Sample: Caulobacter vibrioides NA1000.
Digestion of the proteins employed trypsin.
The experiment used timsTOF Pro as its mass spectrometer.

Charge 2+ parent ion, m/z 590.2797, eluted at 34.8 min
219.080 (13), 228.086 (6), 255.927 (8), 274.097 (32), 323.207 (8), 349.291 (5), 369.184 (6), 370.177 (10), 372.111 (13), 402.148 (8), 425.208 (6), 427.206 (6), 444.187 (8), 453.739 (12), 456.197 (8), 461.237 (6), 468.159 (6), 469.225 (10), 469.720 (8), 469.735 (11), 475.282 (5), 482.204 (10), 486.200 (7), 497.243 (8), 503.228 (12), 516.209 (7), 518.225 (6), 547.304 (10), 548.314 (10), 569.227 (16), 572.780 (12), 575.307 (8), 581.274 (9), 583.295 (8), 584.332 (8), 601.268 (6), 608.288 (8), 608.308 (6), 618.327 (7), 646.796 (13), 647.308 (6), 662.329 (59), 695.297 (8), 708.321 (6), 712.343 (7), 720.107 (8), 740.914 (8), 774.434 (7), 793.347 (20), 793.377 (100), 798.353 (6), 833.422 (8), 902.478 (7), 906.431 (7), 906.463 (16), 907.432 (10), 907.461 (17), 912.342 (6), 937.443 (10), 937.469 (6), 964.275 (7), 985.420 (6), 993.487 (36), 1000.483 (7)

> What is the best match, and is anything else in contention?
DASLMDSLAEK [almost certain, 99%]

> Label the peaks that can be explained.
mz,ion
274.097,b3
369.184,b4-H2O
453.739,y8(2+)
497.243,y9(2+)
518.225,b5
547.304,y5
581.274,precursor-H2O(2+)
662.329,y6
793.377,y7
906.463,y8
907.461,y8 isotope
993.487,y9

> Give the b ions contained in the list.
b3 and b5.

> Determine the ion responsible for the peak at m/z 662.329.
The ion y6 accounts for m/z 662.329: the last 6 residues (DSLAEK), charge 1+.

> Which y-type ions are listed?
y5, y6, y7, y8 and y9.